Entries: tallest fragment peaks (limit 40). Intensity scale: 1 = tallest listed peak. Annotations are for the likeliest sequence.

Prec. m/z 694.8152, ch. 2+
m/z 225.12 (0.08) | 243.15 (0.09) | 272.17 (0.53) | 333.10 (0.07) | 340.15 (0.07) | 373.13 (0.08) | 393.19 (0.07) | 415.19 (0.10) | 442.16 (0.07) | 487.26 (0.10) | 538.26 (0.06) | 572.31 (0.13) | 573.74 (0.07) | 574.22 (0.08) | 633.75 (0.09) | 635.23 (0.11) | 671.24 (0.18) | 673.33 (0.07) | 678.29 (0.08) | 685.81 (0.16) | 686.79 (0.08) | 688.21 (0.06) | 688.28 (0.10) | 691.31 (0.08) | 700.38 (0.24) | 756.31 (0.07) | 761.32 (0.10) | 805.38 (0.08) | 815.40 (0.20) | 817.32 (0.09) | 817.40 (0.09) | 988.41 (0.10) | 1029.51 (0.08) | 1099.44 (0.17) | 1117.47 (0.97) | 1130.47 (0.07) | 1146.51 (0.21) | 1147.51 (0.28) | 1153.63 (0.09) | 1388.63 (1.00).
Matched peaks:
| m/z | ion |
|---|---|
| 272.17 | y2 +PR |
| 572.31 | y5 +GKD |
| 700.38 | y6 +Q |
| 815.40 | y7 +D |
| 1146.51 | y10 +DSE |
| 817.32 | b7 |
| 1117.47 | b10 +GKD |
| 225.12 | b2-H2O |
| 340.15 | b3-H2O |
| 671.24 | b6-H2O |
| 1099.44 | b10-H2O |
| 685.81 | prec-H2O 2+ |
| 1388.63 | prec |
| 1147.51 | y10 13C |
Candidates, best first:
- ELDSEDQGKDPR (good)
Elemental formula: C55H89N17O25; Error: -4.1 ppm; Intensity explained: 67%; From protein: RIKEN cDNA 1700029H14 gene (1700029H14Rik, E9PY36); Protein's organism: Mus musculus; Neutral mass: 1387.616 Da

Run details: Biological source: Mus musculus. Experimental condition: material: sperm; genotype: wild type; extract: urea lysate, trypsin digest. Protease used: trypsin. Acquisition was done on timsTOF Pro.